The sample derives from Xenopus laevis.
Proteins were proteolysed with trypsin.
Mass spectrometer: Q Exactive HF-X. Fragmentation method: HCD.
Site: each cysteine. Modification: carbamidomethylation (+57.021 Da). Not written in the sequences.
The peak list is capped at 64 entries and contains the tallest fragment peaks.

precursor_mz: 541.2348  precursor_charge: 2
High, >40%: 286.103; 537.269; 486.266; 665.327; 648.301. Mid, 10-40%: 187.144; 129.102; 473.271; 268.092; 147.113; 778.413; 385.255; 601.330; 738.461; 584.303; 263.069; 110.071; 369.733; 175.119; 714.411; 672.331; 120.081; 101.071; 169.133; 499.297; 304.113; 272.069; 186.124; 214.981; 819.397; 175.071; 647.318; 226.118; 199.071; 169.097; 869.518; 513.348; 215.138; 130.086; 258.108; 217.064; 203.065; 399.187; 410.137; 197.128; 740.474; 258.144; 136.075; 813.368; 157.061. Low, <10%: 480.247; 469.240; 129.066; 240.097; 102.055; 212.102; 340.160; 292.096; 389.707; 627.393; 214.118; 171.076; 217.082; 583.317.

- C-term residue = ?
  K = lysine.

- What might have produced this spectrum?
  #1 M[Oxidation]DFGEPNQK (prob. 99%)

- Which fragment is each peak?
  [(486.27, "y4"), (129.10, "y1-18"), (147.11, "y1"), (263.07, "b2"), (672.33, "y6"), (120.08, "immonium F"), (101.07, "immonium Q"), (819.40, "y7"), (199.07, "b2-64"), (130.09, "y1-17"), (410.14, "b3"), (258.14, "y2-17"), (469.24, "y4-17"), (102.06, "immonium E")]

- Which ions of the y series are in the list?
  y1, y4, y6 and y7.